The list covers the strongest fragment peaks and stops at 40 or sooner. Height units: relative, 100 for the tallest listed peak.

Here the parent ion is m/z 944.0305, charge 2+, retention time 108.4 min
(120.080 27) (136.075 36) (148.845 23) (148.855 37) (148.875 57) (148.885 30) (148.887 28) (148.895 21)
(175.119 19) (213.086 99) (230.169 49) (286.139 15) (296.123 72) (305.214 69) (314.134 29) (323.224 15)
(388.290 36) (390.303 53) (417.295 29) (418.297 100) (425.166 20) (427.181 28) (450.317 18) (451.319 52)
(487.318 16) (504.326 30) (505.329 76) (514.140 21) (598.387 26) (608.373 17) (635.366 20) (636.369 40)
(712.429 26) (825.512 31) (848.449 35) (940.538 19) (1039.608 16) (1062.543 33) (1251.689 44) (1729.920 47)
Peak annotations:
m/z 451.32: y1
m/z 598.39: y2
m/z 712.43: y3
m/z 825.51: y4
m/z 940.54: y5
m/z 1039.61: y6
m/z 1251.69: y8
m/z 418.30: b1
m/z 505.33: b2
m/z 636.37: b3
m/z 848.45: b5
m/z 1062.54: b7
m/z 487.32: b2-H2O
m/z 390.30: a1
m/z 608.37: a3
m/z 213.09: int(PD)
m/z 427.18: int(PDVD)
m/z 120.08: imm. F
m/z 305.21: cleaved tag
Peptide candidates:
1. [+304.2071]-ISMPDVDLNFK[+304.2071] 0.99
PTMs: a TMTpro tag on the N-terminus and a TMTpro tag on K11
Chemical formula: C73[13C]14H141N15[15N]4O24S
Bond coverage: 9 of 10
Protein: AHNAK nucleoprotein (Ahnak, E9Q616)
Taxon: Mus musculus
Precursor neutral mass: 1886.046 Da

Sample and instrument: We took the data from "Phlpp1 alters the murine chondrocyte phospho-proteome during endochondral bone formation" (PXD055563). Sample organism: Mus musculus. Sample details: material: chondrocytes; extract: total protein (unenriched); fraction: 11. Cleavage enzyme: trypsin. MS used: Orbitrap Fusion Lumos.